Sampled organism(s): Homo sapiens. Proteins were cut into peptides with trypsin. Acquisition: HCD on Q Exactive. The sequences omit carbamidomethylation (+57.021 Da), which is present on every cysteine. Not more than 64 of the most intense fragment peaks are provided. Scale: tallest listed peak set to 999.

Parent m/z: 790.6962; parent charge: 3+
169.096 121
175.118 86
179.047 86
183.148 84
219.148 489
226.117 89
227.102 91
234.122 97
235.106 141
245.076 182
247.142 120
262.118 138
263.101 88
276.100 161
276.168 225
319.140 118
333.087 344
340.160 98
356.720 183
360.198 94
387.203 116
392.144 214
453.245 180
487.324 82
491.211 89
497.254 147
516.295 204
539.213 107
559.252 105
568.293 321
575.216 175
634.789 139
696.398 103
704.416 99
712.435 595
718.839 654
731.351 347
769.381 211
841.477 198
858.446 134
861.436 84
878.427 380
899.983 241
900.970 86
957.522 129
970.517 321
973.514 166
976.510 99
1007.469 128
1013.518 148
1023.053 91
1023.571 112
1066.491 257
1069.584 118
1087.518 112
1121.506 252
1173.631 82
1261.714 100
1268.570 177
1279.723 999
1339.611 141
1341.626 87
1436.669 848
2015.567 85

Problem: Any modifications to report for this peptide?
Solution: No.

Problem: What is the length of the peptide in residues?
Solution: Peptide length = 21 residues.

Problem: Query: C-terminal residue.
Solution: Arginine (R).

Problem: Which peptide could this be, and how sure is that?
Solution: GLCGDFNGLPAFNEFYAHNAR
Match probability: 0.99

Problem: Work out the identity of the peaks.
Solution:
- 175.118: y_1 +R
- 360.198: y_3 +NA
- 497.254: y_4 +H
- 568.293: y_5 +A
- 731.351: y_6 +Y
- 878.427: y_7 +F
- 1007.469: y_8 +E
- 1121.506: y_9 +N
- 1268.570: y_10 +F
- 634.789: y_10++
- 1339.611: y_11 +A
- 1436.669: y_12 +P
- 718.839: y_12++
- 319.140: int. FNG
- 333.087: int. CGD
- 559.252: int. PAFNE